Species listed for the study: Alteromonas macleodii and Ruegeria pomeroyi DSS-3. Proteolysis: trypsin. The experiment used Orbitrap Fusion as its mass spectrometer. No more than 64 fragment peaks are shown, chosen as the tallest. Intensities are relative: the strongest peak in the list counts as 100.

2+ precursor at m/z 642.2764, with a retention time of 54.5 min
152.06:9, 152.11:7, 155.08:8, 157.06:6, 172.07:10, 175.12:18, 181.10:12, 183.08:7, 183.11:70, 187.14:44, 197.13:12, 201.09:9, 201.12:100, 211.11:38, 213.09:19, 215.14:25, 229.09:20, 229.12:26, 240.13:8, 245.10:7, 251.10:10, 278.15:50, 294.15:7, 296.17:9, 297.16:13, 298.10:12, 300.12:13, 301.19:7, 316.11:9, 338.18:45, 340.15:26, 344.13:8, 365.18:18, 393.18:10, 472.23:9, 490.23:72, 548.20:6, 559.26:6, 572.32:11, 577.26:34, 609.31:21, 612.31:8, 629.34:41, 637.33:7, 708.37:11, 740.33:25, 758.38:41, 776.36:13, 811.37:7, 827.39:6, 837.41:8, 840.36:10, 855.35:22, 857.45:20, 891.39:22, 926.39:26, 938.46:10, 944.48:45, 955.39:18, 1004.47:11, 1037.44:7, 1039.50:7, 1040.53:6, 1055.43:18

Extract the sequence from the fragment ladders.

A neutral mass of 1282.538 Da follows from the precursor at m/z 642.2764 with charge 2+.

From the C-terminus, the y series, with water plus one proton (19.018) as its origin:
y2 278.15: +259.13 = a mass that would fit K + M
y3 393.18: +115.03 = D
y4 490.23: +97.05 = P
y5 577.26: +87.03 = S
y6 740.33: +163.07 = Y
y7 855.35: +115.02 = D
y8 926.39: +71.04 = A
y9 1055.43: +129.04 = E
Final y -> MH+: 228.12 = a mass that would fit D + L/I, or E + V

Putting the steps together: [228.12]EADYSPD[259.13]. This is not a full sequence.

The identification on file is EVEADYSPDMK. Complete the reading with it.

228.12: EV, 228.111 by calculation
259.13: MK, 259.135 by calculation
The whole peptide comes to 1282.539 Da, against 1282.538 measured.

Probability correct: 0.99
Peaks accounted for:
  201.12 a2
  211.11 b2-H2O
  229.12 b2
  278.15 y2
  298.10 EAD-H2O internal
  300.12 SPD internal
  316.11 EAD internal
  340.15 b3-H2O
  344.13 PDM internal
  393.18 y3
  472.23 y4-H2O
  490.23 y4
  559.26 y5-H2O
  577.26 y5
  740.33 y6
  855.35 y7
  926.39 y8
  1055.43 y9